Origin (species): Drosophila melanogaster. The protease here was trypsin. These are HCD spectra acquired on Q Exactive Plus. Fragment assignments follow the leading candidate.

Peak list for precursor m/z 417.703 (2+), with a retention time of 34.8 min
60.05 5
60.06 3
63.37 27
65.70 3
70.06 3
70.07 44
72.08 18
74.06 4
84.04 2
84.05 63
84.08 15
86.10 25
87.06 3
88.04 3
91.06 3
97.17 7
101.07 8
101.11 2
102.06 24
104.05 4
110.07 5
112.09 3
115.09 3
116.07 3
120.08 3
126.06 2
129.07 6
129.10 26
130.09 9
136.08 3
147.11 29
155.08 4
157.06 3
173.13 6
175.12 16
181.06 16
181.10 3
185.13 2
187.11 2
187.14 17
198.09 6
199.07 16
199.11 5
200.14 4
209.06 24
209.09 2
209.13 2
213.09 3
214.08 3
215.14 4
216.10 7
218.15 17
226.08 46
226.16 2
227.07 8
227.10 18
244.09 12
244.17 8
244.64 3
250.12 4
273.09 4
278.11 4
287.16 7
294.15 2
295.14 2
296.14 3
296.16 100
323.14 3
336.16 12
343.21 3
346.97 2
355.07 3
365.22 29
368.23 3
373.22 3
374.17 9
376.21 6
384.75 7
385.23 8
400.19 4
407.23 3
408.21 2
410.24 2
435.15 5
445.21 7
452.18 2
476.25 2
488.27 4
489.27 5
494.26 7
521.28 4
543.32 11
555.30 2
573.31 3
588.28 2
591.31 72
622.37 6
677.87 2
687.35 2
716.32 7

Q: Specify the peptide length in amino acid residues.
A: Length: 7 residues.

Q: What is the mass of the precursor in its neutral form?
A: Evaluating 2 × (m/z − 1.00728) gives 833.391 Da.

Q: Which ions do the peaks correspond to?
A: [(296.16, "y5^2"), (591.31, "y5"), (84.05, "imm. E-18"), (226.08, "b2-18"), (70.07, "imm. P"), (365.22, "y3"), (147.11, "y1"), (129.10, "y1-18"), (102.06, "a1"), (227.10, "internal-PE"), (218.15, "y2"), (84.08, "imm. K-17"), (244.09, "b2"), (130.09, "y1-17"), (374.17, "internal-PEF"), (227.07, "b2-17"), (216.10, "a2"), (494.26, "y4"), (445.21, "internal-PEFA"), (287.16, "y5-18^2"), (199.11, "internal-PE-28"), (200.14, "y2-18"), (87.06, "imm. N"), (323.14, "b3-18"), (573.31, "y5-18"), (120.08, "imm. F"), (209.09, "internal-PE-18"), (476.25, "y4-18"), (452.18, "b4-18"), (101.11, "imm. K"), (687.35, "y6-18")]

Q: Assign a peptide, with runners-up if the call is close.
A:
1. ENPEFAK, 99%